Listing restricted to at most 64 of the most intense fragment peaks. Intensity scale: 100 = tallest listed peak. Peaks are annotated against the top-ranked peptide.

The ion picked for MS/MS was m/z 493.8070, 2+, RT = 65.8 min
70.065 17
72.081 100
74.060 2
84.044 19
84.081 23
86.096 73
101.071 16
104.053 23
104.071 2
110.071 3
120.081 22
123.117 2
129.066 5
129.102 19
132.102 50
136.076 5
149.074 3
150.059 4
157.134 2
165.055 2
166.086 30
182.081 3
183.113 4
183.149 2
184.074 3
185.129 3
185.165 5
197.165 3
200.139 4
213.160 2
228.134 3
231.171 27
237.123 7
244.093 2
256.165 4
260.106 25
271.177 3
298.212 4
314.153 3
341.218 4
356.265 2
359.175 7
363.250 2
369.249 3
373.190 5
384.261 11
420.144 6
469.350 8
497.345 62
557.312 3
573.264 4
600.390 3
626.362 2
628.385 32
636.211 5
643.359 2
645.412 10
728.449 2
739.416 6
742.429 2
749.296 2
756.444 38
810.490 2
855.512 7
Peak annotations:
m/z 132.102: y1+ +L
m/z 231.171: y2+ +V
m/z 200.139: b2+ +KA
m/z 271.177: b3+ +A
m/z 384.261: b4+ +L
m/z 497.345: b5+ +I
m/z 628.385: b6+ +M
m/z 756.444: b7+ +Q
m/z 855.512: b8+ +V
m/z 213.160: y2-H2O+
m/z 341.218: y3-H2O+
m/z 183.113: b2-NH3+
m/z 739.416: b7-NH3+
m/z 356.265: a4+
m/z 469.350: a5+
m/z 600.390: a6+
m/z 728.449: a7+
m/z 157.134: int. AL-CO
m/z 185.129: int. AL
m/z 228.134: int. QV
m/z 256.165: int. AAL
m/z 260.106: int. MQ
m/z 298.212: int. ALI
m/z 359.175: int. MQV
m/z 369.249: int. AALI
m/z 373.190: int. IMQ
m/z 72.081: Imm-V
m/z 84.044: Imm-Q-NH3
m/z 84.081: Imm-K-NH3
m/z 86.096: Imm-L/I
m/z 101.071: Imm-Q
m/z 104.053: Imm-M
ID: KAALIMQVL (firm)
Mass error: +0.0 ppm; Backbone bonds with an ion: 7 of 8; Neutral mass: 985.599 Da; Order not shown by the fragments: K1-A2

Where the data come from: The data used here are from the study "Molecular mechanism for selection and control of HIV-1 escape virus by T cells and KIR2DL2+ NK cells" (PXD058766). Organisms in this study: Homo sapiens and Human immunodeficiency virus 1. Experimental condition: strain: CD4.221-C*12:02; material: B lymphoblastoid cells; treatment: HIV-1 NL4-3 PolV472A infection; genotype: virus Pol V472A mutant; time: 3 days post infection; extract: HLA class I peptides (W6/32 immunoprecipitation); fraction: even fraction pool. No protease was used to prepare these peptides. The mass spectrometer was Q Exactive HF.